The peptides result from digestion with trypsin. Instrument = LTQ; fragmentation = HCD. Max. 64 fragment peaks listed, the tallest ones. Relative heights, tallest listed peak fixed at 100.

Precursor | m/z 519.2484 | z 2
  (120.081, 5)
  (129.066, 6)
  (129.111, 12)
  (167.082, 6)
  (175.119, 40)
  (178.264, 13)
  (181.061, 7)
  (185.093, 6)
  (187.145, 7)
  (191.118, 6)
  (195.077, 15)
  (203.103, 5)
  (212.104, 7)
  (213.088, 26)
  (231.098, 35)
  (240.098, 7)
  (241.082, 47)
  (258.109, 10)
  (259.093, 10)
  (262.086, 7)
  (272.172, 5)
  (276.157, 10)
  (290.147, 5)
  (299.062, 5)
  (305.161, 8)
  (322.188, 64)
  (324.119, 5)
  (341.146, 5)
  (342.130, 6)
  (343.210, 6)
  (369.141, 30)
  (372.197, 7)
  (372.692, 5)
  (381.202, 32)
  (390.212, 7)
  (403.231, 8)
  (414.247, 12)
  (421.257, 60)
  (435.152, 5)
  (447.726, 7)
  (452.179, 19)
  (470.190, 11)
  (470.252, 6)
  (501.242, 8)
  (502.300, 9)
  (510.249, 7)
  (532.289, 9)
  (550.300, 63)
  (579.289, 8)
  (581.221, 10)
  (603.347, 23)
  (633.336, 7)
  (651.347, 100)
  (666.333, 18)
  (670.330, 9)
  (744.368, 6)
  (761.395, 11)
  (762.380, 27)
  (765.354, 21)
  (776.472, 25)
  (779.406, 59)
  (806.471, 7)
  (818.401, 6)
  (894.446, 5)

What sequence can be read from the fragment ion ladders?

Precursor m/z = 519.2484, charge = 2+, neutral mass = 1036.482 Da.

Starting from water plus a proton (19.018), the y series reads from the C-terminus:
y1 175.119: +156.101 = R
y2 322.188: +147.069 = F
y3 421.257: +99.069 = V
y4 550.300: +129.043 = E
y5 651.347: +101.047 = T
y6 779.406: +128.059 = Q
What is left from the last y ion to MH+: 258.08 = possibly E + E

These singly charged ions give only part of the sequence: [gap 258.08]QTEVFR.

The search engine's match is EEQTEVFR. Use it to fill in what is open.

258.08: EE, 258.085 by calculation
Its calculated mass is 1036.483 Da, and the precursor gives 1036.482.

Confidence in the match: 0.99
Ion assignments:
y1 175.119
y2 322.188
y3 421.257
y4 550.300
y5 651.347
y6 779.406
b2 259.093
y2-NH3 305.161
y4-H2O 532.289
y5-H2O 633.336
y6-H2O 761.395
y6-NH3 762.380
y6-H2O^2 381.202
b2-H2O 241.082
b3-H2O 369.141
b4-H2O 470.190
a2 231.098
precursor-H2O^2 510.249
int EQ-H2O 240.098
int EQ 258.109
Imm-F 120.081